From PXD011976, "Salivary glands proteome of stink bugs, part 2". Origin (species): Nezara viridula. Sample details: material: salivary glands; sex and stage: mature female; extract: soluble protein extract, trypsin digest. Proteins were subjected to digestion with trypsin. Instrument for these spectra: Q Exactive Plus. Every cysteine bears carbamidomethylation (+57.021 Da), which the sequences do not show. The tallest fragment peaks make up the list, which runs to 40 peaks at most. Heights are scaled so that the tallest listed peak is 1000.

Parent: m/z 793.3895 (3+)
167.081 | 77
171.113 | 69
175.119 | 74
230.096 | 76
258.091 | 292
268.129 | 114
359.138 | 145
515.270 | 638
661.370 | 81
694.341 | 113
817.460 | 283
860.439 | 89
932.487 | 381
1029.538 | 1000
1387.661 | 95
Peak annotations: 175.119 y1+, 661.370 y5+, 817.460 y7+, 932.487 y8+, 1029.538 y9+, 515.270 y9++, 1387.661 y12+, 694.341 y12++, 171.113 b2+, 860.439 b9+, 230.096 int PC-CO, 258.091 int PC, 359.138 int PCT
Peptide: VAIGDLSGFMPCTPN[Deamidated]GVMELIR - good, 90%
Chemical formula: C103H168N26O32S3
Calculated mass: 2377.1480 Da
Explained intensity: 95%
Bonds covered: 8 of 21
From protein: C-1-tetrahydrofolate synthase, cytoplasmic (NEZAVI_LOCUS4394, A0A9P0EES2)
Residues: 173-194